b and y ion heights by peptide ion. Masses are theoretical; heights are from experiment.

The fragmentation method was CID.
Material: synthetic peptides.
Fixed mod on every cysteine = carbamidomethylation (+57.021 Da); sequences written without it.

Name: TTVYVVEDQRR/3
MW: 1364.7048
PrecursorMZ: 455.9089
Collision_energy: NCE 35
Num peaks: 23
166.114 1 y2++
175.119 8 y1
203.103 18 b2
230.143 15 y3++
287.656 2 y4++
302.171 2 b3
331.220 1 y2
352.178 1 y5++
401.712 5 y6++
451.246 1 y7++
459.279 1 y3
465.234 1 b4
532.778 100 y8++
564.303 1 b5
574.306 1 y4
582.312 2 y9++
596.304 1 b10++
632.836 17 y10++
663.371 1 b6
703.348 1 y5
792.414 1 b7
802.417 1 y6
907.441 1 b8

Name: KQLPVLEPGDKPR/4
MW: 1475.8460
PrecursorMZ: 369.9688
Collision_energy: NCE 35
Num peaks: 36
129.084 1 b2++
134.094 1 y3+++
172.436 1 y4+++
175.119 1 y1
191.443 1 y5+++
200.637 1 y3++
223.794 1 y6+++
234.152 7 b4++
257.161 1 b2
258.150 1 y4++
272.172 1 y2
283.687 5 b5++
304.503 8 y8+++
335.188 15 y6++
340.229 2 b6++
370.245 1 b3
399.709 9 y7++
400.267 9 y3
404.750 2 b7++
407.571 1 y11+++
450.258 1 y12+++
453.276 1 b8++
456.251 100 y8++
467.298 19 b4
481.787 1 b9++
505.785 7 y9++
515.294 1 y4
539.301 1 b10++
554.311 2 y10++
566.366 5 b5
572.315 1 y5
603.348 1 b11++
669.368 1 y6
679.450 1 b6
798.410 1 y7
808.493 1 b7

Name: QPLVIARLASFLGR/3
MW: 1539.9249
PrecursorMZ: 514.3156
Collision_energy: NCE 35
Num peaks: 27
173.116 1 y3++
175.119 1 y1
226.119 1 b2
232.140 9 y2
246.650 2 y4++
290.166 5 y5++
325.685 3 y6++
339.203 1 b3
345.224 14 y3
382.227 4 y7++
438.271 29 b4
460.277 15 y8++
481.811 2 b9++
492.293 20 y4
495.796 83 y9++
525.327 2 b10++
552.338 100 y10++
579.325 64 y5
601.872 14 y11++
622.392 1 b6
650.362 11 y6
655.403 1 b12++
658.414 28 y12++
683.914 1 b13++
763.446 7 y7
778.493 1 b7
919.547 1 y8

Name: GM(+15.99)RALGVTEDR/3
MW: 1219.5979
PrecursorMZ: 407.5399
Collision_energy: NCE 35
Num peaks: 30
175.119 3 y1
181.086 1 b3++
205.064 1 b2
210.098 1 y3++
216.605 1 b4++
260.622 49 y4++
273.147 19 b5++
290.146 12 y2
301.658 6 b6++
310.156 13 y5++
338.667 6 y6++
351.192 86 b7++
361.165 2 b3
395.209 6 y7++
401.716 100 b8++
419.188 30 y3
430.727 1 y8++
432.202 2 b4
466.237 5 b9++
508.778 3 y9++
520.236 96 y4
523.750 2 b10++
545.286 18 b5
582.296 1 y10++
602.308 12 b6
619.305 4 y5
676.326 14 y6
701.376 20 b7
789.410 1 y7
802.424 1 b8

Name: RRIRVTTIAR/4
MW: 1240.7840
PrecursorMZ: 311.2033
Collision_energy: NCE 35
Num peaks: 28
123.582 1 y2++
157.108 9 b2++
175.119 30 y1
180.124 3 y3++
194.803 8 b4+++
213.650 2 b3++
227.826 3 b5+++
230.648 4 y4++
246.156 100 y2
261.508 12 b6+++
272.840 4 y7+++
281.171 37 y5++
291.701 21 b4++
295.191 13 b7+++
310.535 1 y8+++
332.886 20 b8+++
356.565 26 b9+++
359.240 36 y3
362.568 36 y9+++
442.283 7 b7++
460.288 13 y4
465.298 10 y8++
498.825 9 b8++
534.343 2 b9++
543.349 3 y9++
561.336 4 y5
582.395 1 b4
660.404 1 y6

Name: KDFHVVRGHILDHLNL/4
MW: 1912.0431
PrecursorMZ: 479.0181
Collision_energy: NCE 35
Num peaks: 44
196.102 1 b3++
244.129 1 b2
246.145 7 y2
264.632 1 b4++
294.836 1 b7+++
314.166 1 b5++
325.519 1 y8+++
344.526 1 y9+++
359.229 3 y3
359.530 3 b9+++
362.703 1 y6++
363.700 1 b6++
391.198 2 b3
397.224 5 b10+++
419.245 6 y7++
429.582 3 y11+++
462.605 3 y12+++
473.261 1 b12+++
496.288 1 y4
508.292 1 y13+++
516.285 1 y9++
528.257 3 b4
538.791 18 b9++
557.314 43 y14+++
595.333 100 b10++
611.315 6 y5
627.325 1 b5
643.870 5 y11++
651.875 32 b11++
693.404 4 y12++
709.389 6 b12++
724.399 8 y6
726.393 1 b6
761.934 1 y13++
777.918 9 b13++
834.460 1 b14++
835.468 1 y14++
837.483 1 y7
882.494 1 b7
891.482 1 b15++
939.516 1 b8
974.542 1 y8
1076.575 1 b9
1189.659 1 b10